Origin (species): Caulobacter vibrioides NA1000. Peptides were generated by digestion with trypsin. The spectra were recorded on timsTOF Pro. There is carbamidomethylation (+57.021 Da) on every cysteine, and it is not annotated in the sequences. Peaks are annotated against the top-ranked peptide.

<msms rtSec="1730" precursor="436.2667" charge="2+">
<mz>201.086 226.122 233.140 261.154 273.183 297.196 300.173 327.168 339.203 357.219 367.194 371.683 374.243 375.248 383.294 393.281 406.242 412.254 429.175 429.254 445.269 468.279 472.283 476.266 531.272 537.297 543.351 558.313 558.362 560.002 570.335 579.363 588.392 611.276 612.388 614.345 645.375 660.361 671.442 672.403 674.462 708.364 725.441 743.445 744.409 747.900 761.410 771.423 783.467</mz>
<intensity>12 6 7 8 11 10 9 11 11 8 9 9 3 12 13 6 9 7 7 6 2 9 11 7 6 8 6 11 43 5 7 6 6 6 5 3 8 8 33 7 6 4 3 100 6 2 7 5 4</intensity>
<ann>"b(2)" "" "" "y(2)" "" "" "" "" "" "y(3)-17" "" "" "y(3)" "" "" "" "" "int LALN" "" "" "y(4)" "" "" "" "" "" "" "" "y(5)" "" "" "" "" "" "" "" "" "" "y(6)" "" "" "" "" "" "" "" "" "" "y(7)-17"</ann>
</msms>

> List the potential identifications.
AEILALNK, 0.99

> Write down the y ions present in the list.
y2, y3, y4, y5 and y6.

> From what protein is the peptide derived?
GTPase Obg/CgtA (cgtA, B8GYI7), residues 274 to 281.